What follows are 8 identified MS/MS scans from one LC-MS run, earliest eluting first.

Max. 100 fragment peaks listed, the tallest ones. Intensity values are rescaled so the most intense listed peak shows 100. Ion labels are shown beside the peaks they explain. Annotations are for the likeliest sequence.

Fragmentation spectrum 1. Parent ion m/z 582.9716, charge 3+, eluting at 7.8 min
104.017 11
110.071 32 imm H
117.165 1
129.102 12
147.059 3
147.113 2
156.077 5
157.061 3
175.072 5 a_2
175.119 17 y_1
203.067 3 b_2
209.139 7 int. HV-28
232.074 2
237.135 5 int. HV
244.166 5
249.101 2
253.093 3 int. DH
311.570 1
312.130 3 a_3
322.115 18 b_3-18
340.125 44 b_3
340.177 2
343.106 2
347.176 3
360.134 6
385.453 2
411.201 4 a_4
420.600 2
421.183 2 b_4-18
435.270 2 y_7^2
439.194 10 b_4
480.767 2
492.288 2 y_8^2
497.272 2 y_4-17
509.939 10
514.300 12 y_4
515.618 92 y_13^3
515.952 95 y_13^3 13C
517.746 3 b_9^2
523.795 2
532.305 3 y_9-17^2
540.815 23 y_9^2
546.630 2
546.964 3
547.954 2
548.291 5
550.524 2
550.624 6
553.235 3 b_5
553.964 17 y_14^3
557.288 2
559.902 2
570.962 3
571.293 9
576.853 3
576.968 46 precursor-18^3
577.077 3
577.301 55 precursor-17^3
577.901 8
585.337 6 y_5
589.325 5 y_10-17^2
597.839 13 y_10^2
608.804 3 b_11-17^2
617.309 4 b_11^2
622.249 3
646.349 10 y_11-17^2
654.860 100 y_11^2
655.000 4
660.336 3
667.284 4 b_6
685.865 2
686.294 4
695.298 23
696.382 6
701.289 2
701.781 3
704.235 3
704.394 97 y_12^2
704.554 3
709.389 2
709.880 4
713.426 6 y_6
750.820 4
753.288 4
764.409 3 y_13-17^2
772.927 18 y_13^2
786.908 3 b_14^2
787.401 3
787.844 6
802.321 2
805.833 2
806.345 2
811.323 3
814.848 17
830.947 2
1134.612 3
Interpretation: SDHVNNPNRKAPLER
Posterior probability: 99%
Lower-ranked matches: none
Calculated monoisotopic mass: 1745.8921 Da; Protein's organism: Akkermansia muciniphila

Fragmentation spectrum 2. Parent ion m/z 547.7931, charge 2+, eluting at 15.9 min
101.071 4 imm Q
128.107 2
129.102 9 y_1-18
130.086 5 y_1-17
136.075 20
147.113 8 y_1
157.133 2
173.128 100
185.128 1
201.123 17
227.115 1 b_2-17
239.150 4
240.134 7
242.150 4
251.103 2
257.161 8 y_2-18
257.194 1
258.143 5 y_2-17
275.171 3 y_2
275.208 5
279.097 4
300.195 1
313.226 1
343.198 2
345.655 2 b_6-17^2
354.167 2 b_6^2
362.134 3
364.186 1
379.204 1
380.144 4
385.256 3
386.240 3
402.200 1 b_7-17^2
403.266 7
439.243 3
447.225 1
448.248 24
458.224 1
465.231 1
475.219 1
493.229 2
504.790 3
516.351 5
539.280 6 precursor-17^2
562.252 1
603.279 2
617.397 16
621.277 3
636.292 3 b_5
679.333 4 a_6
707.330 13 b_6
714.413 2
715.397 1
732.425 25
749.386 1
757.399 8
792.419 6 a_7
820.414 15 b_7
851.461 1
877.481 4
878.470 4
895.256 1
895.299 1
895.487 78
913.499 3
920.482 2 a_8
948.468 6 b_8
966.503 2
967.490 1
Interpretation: SRFMNALQK
Posterior probability: 90%
Lower-ranked matches: none
Calculated monoisotopic mass: 1093.5702 Da; Protein's organism: Akkermansia muciniphila

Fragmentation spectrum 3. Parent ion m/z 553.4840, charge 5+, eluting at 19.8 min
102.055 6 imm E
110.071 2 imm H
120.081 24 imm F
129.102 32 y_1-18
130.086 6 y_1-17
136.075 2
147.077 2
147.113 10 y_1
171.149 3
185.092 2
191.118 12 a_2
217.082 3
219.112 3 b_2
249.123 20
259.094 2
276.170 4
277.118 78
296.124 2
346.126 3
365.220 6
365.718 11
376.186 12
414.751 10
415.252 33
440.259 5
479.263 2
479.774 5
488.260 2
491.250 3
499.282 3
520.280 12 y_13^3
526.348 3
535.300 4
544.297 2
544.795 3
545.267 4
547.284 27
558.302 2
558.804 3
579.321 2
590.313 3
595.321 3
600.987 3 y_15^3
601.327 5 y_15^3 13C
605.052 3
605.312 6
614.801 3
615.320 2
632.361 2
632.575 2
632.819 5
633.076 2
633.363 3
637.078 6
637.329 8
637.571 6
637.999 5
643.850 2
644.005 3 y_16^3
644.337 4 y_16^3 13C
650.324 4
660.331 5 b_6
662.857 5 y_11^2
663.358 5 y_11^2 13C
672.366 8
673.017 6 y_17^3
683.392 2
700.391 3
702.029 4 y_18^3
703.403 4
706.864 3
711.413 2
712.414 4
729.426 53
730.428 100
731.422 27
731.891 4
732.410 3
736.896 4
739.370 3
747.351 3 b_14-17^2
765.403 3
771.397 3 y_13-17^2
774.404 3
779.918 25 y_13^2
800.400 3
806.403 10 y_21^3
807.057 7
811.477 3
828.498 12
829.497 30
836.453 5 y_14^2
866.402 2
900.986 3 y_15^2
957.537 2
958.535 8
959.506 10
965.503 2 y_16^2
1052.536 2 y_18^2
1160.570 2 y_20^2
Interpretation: AFKPSESSEELPHAERQHMLQAIK
Posterior probability: 90%
Lower-ranked matches: none
Calculated monoisotopic mass: 2762.3810 Da; Protein's organism: Akkermansia muciniphila
Probably co-isolated: FEVPSRLEK/2 at m/z 552.81, with b_2 277.118, b_3 376.186, y_6 729.426, y_7 828.498, y_8 957.537

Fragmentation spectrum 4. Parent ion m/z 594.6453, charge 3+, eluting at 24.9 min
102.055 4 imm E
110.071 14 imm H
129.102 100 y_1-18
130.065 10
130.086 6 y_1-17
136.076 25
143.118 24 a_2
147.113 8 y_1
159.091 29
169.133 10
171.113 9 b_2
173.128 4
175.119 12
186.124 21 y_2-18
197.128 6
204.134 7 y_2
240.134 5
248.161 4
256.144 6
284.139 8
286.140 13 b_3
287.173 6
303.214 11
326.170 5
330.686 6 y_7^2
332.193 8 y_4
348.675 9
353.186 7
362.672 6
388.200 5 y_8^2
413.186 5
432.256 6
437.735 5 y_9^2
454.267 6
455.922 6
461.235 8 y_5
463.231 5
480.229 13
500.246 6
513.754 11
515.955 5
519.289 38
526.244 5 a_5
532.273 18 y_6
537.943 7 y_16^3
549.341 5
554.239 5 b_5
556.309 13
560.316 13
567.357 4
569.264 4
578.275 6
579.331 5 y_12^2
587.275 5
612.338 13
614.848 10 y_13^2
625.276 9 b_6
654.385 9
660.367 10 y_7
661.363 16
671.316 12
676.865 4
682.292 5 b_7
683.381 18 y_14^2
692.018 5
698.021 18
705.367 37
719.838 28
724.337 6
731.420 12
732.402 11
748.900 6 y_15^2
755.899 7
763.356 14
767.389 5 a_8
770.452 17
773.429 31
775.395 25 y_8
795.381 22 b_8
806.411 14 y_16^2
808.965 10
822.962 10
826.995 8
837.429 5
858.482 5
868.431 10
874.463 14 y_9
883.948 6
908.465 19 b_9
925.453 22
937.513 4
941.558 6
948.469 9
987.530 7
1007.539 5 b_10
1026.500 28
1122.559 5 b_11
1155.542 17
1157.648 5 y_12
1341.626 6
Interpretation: GLDMHAGLLVDKAEGAGK
Posterior probability: 99%
Lower-ranked matches: none
Calculated monoisotopic mass: 1780.9142 Da; Protein's organism: Akkermansia muciniphila
Probably co-isolated: TGKPVEKLSPWETGYWSEKR/4 at m/z 595.31, with y_1 175.119, b_3 287.173, y_2 303.214, y_3 432.256, y_4 519.289, b_6 612.338, y_5 705.367, y_6 868.431, y_7 925.453, y_8 1026.500, y_9 1155.542, y_10 1341.626

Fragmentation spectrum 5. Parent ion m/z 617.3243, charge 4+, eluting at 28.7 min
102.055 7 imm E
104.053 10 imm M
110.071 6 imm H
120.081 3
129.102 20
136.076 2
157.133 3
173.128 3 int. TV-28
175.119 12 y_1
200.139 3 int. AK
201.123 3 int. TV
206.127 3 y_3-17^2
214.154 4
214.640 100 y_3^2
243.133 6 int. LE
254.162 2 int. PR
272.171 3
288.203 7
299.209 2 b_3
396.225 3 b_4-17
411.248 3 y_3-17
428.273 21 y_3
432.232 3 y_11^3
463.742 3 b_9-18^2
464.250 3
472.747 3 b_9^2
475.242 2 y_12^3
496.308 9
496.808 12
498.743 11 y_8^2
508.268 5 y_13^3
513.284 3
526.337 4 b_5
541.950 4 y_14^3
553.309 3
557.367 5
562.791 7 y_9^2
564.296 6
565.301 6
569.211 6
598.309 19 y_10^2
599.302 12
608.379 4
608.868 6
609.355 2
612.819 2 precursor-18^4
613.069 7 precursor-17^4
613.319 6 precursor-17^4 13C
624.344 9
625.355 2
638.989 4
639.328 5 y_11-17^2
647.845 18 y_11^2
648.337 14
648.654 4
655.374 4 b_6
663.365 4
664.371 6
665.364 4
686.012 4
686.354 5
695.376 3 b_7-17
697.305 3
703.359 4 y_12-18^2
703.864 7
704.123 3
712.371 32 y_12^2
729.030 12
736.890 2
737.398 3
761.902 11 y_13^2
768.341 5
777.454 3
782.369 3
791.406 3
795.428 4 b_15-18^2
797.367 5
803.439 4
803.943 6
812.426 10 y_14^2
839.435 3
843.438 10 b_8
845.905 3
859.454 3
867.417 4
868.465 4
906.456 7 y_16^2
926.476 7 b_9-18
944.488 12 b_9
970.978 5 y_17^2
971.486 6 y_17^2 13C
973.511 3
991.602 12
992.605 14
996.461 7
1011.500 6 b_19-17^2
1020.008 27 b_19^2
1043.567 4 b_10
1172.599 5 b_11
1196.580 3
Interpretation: KGINLEGMTVEVAKHMNADPRR
Posterior probability: 99%
Lower-ranked matches: none
Calculated monoisotopic mass: 2465.2631 Da; Protein's organism: Akkermansia muciniphila

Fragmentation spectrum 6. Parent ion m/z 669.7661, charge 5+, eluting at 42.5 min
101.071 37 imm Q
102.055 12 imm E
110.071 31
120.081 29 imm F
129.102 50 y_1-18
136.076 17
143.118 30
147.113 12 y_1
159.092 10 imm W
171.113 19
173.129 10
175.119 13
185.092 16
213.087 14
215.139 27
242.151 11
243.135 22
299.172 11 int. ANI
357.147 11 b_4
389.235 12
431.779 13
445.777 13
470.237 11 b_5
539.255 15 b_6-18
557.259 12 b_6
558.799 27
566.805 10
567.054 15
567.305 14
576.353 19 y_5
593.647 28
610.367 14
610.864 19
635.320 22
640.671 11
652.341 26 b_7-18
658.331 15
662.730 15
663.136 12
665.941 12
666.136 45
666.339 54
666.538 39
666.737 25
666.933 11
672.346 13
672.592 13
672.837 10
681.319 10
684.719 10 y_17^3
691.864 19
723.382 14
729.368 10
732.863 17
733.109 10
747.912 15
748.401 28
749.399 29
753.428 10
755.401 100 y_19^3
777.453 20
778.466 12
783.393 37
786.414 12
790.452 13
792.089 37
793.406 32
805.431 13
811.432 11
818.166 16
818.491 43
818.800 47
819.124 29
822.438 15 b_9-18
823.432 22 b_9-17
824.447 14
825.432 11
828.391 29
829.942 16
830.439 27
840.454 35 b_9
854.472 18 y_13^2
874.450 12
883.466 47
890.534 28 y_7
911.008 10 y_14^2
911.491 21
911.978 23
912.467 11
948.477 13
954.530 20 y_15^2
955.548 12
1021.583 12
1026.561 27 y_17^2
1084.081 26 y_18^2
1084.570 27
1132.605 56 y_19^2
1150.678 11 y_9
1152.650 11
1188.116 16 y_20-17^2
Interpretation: NGANISLLGIQPDGSSIEWNKFIWKGLKMK
Posterior probability: 90%
Lower-ranked matches: none
Calculated monoisotopic mass: 3343.7751 Da; Protein's organism: Akkermansia muciniphila

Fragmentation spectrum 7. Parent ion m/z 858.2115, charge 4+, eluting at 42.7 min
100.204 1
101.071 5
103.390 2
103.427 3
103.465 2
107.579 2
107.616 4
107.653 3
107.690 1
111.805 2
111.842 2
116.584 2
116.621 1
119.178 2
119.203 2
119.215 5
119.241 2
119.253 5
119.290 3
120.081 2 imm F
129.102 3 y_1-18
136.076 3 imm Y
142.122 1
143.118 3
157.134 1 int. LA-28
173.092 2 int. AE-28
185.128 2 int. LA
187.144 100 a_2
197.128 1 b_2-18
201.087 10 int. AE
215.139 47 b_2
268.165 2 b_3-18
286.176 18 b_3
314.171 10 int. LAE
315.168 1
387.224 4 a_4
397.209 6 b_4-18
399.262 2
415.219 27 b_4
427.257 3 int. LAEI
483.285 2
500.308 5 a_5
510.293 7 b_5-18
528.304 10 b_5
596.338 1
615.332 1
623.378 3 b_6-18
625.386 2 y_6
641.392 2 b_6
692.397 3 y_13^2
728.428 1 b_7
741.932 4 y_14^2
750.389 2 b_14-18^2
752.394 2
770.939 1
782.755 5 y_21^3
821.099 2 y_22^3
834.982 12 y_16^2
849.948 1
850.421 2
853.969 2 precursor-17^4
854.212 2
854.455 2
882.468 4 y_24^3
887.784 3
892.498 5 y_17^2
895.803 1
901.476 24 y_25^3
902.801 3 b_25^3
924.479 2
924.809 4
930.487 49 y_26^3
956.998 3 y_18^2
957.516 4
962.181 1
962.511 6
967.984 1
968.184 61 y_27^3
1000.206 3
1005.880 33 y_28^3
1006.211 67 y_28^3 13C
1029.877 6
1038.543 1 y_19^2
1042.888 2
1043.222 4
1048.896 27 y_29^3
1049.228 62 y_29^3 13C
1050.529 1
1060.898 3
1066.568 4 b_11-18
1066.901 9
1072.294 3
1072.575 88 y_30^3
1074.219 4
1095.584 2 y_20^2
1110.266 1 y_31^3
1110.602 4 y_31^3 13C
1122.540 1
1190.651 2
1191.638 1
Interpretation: TLAEILSGAIDRNYEDSVVFGREGLVGPRPAK
Posterior probability: 99%
Lower-ranked matches: none
Calculated monoisotopic mass: 3428.8052 Da; Protein's organism: Akkermansia muciniphila

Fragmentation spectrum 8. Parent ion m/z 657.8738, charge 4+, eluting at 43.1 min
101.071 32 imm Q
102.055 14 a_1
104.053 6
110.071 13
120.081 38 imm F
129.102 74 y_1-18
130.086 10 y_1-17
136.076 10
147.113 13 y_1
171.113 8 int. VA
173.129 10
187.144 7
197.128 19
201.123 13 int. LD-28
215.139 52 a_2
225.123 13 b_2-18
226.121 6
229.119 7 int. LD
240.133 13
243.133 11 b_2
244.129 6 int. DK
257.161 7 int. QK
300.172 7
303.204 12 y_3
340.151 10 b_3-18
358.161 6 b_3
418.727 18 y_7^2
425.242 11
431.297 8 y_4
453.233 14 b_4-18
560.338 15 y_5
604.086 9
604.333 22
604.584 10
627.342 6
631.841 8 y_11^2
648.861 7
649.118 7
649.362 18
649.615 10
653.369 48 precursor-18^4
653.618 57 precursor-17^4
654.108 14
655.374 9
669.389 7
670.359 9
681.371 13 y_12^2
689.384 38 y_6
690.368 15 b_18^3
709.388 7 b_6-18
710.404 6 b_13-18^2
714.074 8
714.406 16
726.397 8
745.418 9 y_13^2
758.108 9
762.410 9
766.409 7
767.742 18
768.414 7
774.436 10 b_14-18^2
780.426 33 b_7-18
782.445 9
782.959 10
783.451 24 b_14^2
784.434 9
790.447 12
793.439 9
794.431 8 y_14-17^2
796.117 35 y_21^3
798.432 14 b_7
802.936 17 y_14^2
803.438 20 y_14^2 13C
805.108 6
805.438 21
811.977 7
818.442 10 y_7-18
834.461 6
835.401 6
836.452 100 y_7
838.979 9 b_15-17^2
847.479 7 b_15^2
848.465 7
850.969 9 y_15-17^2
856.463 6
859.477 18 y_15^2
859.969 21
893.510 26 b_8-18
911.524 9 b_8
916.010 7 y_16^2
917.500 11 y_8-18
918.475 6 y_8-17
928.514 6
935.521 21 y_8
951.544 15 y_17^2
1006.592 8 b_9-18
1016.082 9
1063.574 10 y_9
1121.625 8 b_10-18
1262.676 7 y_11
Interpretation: ELDIQKAIIDKVAQQVFEEKGVK
Posterior probability: 99%
Lower-ranked matches: none
Calculated monoisotopic mass: 2627.4534 Da; Protein's organism: Akkermansia muciniphila

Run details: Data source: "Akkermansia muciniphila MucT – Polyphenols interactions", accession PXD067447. Species sampled: Akkermansia muciniphila ATCC BAA-835. Digestion was done with trypsin. Spectra were recorded on Orbitrap Exploris 480 using HCD fragmentation.